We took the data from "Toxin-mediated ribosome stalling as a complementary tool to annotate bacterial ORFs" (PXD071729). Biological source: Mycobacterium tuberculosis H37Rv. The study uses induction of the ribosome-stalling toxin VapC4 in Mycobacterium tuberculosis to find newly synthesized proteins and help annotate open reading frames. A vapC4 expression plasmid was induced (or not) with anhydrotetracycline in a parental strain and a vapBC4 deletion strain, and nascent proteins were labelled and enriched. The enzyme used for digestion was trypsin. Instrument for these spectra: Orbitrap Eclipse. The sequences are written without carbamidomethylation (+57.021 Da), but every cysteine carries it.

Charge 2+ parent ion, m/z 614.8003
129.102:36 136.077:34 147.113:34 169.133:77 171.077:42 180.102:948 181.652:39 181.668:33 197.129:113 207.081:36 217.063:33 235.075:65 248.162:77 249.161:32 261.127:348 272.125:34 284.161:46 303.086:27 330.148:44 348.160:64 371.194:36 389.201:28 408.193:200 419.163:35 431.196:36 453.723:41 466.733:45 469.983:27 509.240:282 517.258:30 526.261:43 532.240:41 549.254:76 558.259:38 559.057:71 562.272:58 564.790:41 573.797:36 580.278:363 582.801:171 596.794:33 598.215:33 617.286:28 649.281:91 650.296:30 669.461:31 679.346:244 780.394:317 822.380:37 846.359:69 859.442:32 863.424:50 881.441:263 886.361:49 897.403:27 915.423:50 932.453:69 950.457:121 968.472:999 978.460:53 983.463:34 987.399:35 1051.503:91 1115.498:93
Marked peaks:
147.113: y1
248.162: y2
408.193: y3
509.240: y4
580.278: y5
679.346: y6
780.394: y7
881.441: y8
968.472: y9
558.259: y10^2
261.127: b2
348.160: b3
129.102: y1-18
562.272: y5-18
863.424: y8-18
950.457: y9-18
526.261: y10-64^2
549.254: y10-18^2
197.129: b2-64
284.161: b3-64
330.148: b3-18
431.196: b4-18
532.240: b5-18
582.801: prec-64^2
207.081: int M[Oxidation]S-28
217.063: int M[Oxidation]S-18
235.075: int M[Oxidation]S
389.201: int STTV
Proposed peptides:
#1 IM[Oxidation]STTVATCTK (very strong, 99%)
Molecular formula: C49H89N13O19S2
Precursor error: +1.7 ppm
Share of listed intensity explained: 63%
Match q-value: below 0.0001
Protein match: Conserved protein (Rv2406c, P71737)
Organism: Mycobacterium tuberculosis
Residues the ladder does not order: none